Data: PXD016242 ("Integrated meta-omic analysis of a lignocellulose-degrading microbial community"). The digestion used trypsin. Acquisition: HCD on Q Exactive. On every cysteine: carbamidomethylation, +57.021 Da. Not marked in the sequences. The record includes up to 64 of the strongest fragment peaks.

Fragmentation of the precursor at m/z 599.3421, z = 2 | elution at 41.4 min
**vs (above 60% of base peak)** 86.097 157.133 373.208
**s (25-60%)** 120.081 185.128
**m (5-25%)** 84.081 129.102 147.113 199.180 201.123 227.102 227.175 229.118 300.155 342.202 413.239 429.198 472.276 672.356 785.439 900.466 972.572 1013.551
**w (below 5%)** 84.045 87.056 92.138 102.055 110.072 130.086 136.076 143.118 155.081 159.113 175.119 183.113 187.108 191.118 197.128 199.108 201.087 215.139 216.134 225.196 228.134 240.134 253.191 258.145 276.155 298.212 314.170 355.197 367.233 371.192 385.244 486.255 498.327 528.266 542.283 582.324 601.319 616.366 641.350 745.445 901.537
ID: ALLDLAEVPEK, very strong
Modified residues: none; Theoretical neutral mass: 1196.6653 Da; Share of listed intensity explained: 85%; Bond coverage: 9 of 10; Species: Coprothermobacter proteolyticus; Measured neutral mass: 1196.670 Da
Peak annotations:
147.113,y1
276.155,y2
373.208,y3
472.276,y4
601.319,y5
672.356,y6
785.439,y7
900.466,y8
1013.551,y9
185.128,b2
298.212,b3
413.239,b4
129.102,y1-H2O
130.086,y1-NH3
258.145,y2-H2O
355.197,y3-H2O
157.133,a2
385.244,a4
197.128,int. VP
199.108,int. PE-CO
199.180,int. LL-CO
201.087,int. AE
201.123,int. LD-CO
227.102,int. PE
227.175,int. LL
229.118,int. LD
300.155,int. DLA
314.170,int. LAE
342.202,int. LLD
429.198,int. DLAE
84.045,imm. E-H2O
84.081,imm. K-NH3
86.097,imm. L/I
102.055,imm. E